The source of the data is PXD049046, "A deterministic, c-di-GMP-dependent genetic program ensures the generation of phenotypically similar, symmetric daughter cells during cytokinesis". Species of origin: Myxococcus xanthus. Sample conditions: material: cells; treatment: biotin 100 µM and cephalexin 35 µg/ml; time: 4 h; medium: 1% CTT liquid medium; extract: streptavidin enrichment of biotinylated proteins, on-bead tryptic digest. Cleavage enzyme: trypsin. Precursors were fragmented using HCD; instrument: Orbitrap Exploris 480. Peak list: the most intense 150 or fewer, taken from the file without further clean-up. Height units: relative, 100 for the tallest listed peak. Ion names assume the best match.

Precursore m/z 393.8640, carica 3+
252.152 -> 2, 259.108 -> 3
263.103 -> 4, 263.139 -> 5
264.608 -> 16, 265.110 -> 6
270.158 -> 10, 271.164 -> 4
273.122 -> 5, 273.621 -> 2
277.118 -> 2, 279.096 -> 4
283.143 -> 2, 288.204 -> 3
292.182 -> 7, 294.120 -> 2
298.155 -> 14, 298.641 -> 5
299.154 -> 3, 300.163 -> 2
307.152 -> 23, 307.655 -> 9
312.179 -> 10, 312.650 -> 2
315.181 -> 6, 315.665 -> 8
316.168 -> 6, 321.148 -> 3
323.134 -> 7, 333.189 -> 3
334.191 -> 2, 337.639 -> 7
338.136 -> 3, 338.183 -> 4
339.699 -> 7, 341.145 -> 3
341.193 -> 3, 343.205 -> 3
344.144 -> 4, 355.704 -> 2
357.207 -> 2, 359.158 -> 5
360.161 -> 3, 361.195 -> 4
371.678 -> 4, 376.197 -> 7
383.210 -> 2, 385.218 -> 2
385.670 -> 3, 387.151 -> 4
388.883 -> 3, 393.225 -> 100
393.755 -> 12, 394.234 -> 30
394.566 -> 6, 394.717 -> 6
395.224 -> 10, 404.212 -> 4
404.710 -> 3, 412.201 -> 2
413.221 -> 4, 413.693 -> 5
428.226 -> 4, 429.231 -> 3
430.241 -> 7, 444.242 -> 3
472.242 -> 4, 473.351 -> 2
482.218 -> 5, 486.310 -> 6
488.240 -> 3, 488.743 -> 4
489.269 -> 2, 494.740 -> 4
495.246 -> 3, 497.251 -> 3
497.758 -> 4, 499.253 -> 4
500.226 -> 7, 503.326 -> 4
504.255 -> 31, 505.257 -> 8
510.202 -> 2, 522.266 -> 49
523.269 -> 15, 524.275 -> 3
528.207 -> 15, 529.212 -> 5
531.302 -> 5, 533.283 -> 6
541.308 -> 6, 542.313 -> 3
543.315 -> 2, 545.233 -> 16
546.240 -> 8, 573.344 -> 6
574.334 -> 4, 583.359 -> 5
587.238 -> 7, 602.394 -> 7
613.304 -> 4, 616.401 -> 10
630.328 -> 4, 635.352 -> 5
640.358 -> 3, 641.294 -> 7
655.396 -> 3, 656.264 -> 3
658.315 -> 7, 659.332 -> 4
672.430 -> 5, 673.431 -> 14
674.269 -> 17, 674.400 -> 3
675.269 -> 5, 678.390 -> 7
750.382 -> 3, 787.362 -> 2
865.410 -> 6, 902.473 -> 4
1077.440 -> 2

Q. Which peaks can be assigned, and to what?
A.
- b4-NH3²⁺, 264.608
- b4-NH3²⁺ M+1, 265.110
- b4²⁺, 273.122
- b4²⁺ M+1, 273.621
- b2-NH3, 298.155
- b2, 315.181
- b5-NH3²⁺, 321.148
- internal-DDL, 344.144
- internal-KDD, 359.158
- internal-KDD M+1, 360.161
- y3-NH3, 376.197
- b6-NH3²⁺, 385.670
- b3-H2O, 412.201
- internal-KDDL, 472.242
- y8-H2O²⁺, 488.240
- y8-NH3²⁺, 488.743
- y8²⁺, 497.251
- y4-H2O, 504.255
- y4-H2O M+1, 505.257
- y4, 522.266
- y4 M+1, 523.269
- y4 M+2, 524.275
- b4-NH3, 528.207
- b4-NH3 M+1, 529.212
- b4, 545.233
- b4 M+1, 546.240
- a5, 630.328
- y5, 635.352
- b5-NH3, 641.294
- b5, 658.315
- y6, 750.382
- b6, 787.362
- y7, 865.410

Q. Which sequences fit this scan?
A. WKDDLEFAR (prob. 0.99)

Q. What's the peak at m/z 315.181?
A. m/z 315.181 is due to b2, that is, the first 2 residues (WK), charge 1+.

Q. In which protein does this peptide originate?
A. Lipoxygenase (BHS09_30910, A0AAE6G510), residues 222 to 230.

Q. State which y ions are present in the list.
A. y4, y5, y6, y7 and y8.

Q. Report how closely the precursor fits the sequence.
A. That is an error of -1.6 ppm, since the calculated m/z is 393.8646.